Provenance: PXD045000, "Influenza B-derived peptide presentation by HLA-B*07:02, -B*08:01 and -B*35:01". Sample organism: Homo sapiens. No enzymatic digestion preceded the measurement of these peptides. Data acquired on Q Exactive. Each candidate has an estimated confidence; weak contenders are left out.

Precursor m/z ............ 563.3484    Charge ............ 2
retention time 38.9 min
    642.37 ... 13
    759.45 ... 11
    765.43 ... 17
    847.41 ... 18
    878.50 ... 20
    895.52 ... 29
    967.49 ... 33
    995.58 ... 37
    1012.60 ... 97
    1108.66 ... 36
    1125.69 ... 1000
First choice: LPRFQPRVL
Est. probability: 99%
Modified residues: none | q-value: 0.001 | Taxon: Homo sapiens | Order taken from the database: P2-R3, F4-Q5, P6-R7, V8-L9
Peak assignments: b(5) at 642.37, y(6) at 759.45, b(7)-NH3 at 878.50, b(7) at 895.52, y(8)-NH3 at 995.58, y(8) at 1012.60, parent at 1125.69